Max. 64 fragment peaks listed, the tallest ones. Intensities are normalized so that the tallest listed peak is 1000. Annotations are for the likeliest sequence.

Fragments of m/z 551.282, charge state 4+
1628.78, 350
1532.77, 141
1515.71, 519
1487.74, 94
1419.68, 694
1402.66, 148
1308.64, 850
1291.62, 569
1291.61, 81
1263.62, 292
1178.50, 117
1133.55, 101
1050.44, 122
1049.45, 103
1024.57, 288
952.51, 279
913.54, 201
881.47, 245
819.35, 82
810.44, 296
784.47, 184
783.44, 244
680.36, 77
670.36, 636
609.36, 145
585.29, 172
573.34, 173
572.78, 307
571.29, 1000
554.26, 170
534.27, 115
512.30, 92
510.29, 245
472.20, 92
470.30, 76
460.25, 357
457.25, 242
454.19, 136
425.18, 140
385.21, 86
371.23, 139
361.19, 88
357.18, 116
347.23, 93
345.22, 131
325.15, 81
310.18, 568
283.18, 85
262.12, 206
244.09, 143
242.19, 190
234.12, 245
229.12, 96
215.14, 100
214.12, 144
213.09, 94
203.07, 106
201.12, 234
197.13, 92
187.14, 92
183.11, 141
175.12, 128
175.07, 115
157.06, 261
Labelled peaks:
* 310.18 = y2 +YK
* 457.25 = y3 +F
* 571.29 = y4 +N
* 670.36 = y5 +V
* 783.44 = y6 +L
* 242.19 = b2 +LK
* 371.23 = b3 +E
* 572.78 = b9(2+)
* 1291.62 = b10 +F
* 1419.68 = b11 +Q
* 1532.77 = b12 +L
* 554.26 = y4-NH3
* 357.18 = b6-NH3(2+)
* 1263.62 = a10
* 201.12 = internal EV-CO
* 214.12 = internal VN
* 229.12 = internal EV
* 234.12 = internal NF-CO
* 262.12 = internal NF
* 361.19 = internal VNF
* 425.18 = internal NFY
First choice: LKEVMEYHNFQLVNFYK
Est. probability: 99%
PTMs: none
Matched intensity: 46%
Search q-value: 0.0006
Source protein: Adenylosuccinate synthetase (purA, A0A144JD77)
Position in protein: 176-192
Precursor neutral mass: 2201.099 Da

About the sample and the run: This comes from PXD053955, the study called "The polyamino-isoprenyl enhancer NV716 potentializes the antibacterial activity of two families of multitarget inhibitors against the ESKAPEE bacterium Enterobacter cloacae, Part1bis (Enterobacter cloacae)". Organism(s): Enterobacter cloacae. Sample conditions: strain: ATCC 23355; material: cell lysate; extract: streptavidin enrichment of click-labelled proteins. Proteolytic enzyme: trypsin. The peptides were measured on Q Exactive Plus. Peaks come from MaxQuant's processed lists, in which most multiply charged fragments are given as 1+.